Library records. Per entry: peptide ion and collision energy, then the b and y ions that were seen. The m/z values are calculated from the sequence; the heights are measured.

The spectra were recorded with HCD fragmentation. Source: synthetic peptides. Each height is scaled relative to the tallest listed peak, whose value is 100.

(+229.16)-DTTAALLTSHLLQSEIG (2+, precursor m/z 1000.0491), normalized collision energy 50
1) 345.197 <19> b1
2) 446.245 <10> b2
3) 547.292 <21> b3
4) 618.330 <55> b4
5) 689.367 <100> b5
6) 802.451 <51> b6
7) 915.535 <12> b7
8) 1016.583 <3> b8

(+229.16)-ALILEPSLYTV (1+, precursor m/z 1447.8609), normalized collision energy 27
1) 301.207 <2> b1
2) 414.291 <9> b2
3) 527.375 <21> b3
4) 640.460 <24> b4
5) 679.366 <11> y6
6) 769.502 <100> b5
7) 808.409 <1> y7
8) 866.555 <3> b6
9) 921.493 <1> y8
10) 953.587 <6> b7
11) 1066.671 <16> b8
12) 1229.734 <17> b9
13) 1330.782 <7> b10

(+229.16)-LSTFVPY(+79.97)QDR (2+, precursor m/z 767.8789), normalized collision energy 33
1) 175.119 <76> y1
2) 290.146 <6> y2
3) 343.254 <59> b1
4) 418.204 <3> y3
5) 430.286 <22> b2
6) 531.334 <19> b3
7) 678.402 <50> b4
8) 758.287 <68> y5
9) 777.471 <100> b5
10) 857.355 <20> y6
11) 1004.424 <12> y7
12) 1105.471 <12> y8
13) 1117.553 <4> b7
14) 1192.503 <39> y9
15) 1245.612 <2> b8
16) 1360.639 <22> b9

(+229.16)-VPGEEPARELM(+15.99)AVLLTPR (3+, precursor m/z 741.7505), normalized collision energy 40
1) 175.119 <17> y1
2) 272.172 <23> y2
3) 329.239 <100> b1
4) 373.219 <6> y3
5) 483.313 <5> b3
6) 486.303 <6> y4
7) 533.298 <7> b8++
8) 597.819 <4> b9++
9) 599.388 <11> y5
10) 612.355 <19> b4
11) 654.361 <4> b10++
12) 693.400 <1> y12++
13) 698.456 <8> y6
14) 727.879 <3> b11++
15) 741.398 <36> b5
16) 741.927 <7> y13++
17) 763.398 <6> b12++
18) 769.493 <17> y7
19) 806.448 <1> y14++
20) 812.932 <5> b13++
21) 838.451 <6> b6
22) 869.474 <4> b14++
23) 899.480 <2> y16++
24) 909.488 <6> b7
25) 916.528 <81> y8
26) 948.006 <6> y17++

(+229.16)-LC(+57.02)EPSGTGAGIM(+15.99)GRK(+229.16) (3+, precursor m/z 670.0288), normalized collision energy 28
1) 343.254 <71> b1
2) 376.276 <29> y1
3) 503.285 <14> b2
4) 632.328 <71> b3
5) 640.353 <29> y11++
6) 688.880 <100> y12++
7) 833.416 <14> y14++

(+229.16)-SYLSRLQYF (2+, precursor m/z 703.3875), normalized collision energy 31
1) 166.086 <31> y1
2) 317.202 <51> b1
3) 329.150 <53> y2
4) 418.745 <51> b5++
5) 475.287 <12> b6++
6) 480.266 <58> b2
7) 539.316 <73> b7++
8) 593.350 <100> b3
9) 680.382 <39> b4
10) 813.425 <29> y6
11) 836.483 <8> b5
12) 926.509 <37> y7
13) 949.567 <20> b6
14) 1077.625 <17> b7
15) 1089.573 <69> y8

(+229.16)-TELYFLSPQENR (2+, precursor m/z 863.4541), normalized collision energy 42
1) 175.119 <39> y1
2) 289.162 <45> y2
3) 331.218 <36> b1
4) 418.204 <6> y3
5) 460.260 <100> b2
6) 546.263 <4> y4
7) 573.345 <61> b3
8) 643.316 <25> y5
9) 730.348 <15> y6
10) 736.408 <63> b4
11) 843.432 <9> y7
12) 883.476 <34> b5
13) 990.500 <10> y8
14) 996.560 <9> b6
15) 1083.592 <5> b7
16) 1153.564 <9> y9
17) 1266.648 <7> y10
18) 1395.690 <3> y11